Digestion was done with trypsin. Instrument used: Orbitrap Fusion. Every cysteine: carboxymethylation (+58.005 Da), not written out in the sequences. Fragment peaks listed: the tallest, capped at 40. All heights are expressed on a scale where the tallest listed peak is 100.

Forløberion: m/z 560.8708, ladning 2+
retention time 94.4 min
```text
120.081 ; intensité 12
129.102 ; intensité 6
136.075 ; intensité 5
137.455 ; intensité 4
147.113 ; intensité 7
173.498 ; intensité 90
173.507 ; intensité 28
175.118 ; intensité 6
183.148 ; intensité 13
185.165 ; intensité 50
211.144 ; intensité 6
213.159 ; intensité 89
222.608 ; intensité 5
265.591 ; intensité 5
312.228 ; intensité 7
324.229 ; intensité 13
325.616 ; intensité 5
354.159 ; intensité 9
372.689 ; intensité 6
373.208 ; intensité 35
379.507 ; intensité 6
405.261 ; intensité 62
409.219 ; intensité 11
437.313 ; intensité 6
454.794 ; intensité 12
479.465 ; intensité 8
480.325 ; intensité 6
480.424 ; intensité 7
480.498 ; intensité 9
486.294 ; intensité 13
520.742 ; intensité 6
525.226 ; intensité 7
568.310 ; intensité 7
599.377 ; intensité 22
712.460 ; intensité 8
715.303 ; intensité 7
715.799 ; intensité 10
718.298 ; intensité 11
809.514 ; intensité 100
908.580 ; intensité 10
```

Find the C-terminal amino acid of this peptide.
Lysine, symbol K.

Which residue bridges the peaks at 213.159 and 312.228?
Gap: 99.069 | Match: valine (V) | Residue mass: 99.068

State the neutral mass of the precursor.
Neutral mass: 1119.727 Da; formula: (m/z − 1.00728) × 2.

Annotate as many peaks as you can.
y(1) (147.113); y(3) (373.208); y(4) (486.294); y(5) (599.377); y(6) (712.460); y(7) (809.514); y(7)²⁺ (405.261); y(8) (908.580); y(8)²⁺ (454.794); b(2) (213.159); b(3) (312.228); y(1)-H2O (129.102); a(2) (185.165); internal-PI-CO (183.148); internal-PI (211.144); internal-PIL (324.229); internal-PILL (437.313)

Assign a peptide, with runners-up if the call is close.
VLVPILLPEK
Estimated probability: 99%
Not ruled out: none close

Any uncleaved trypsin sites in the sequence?
Count: 0.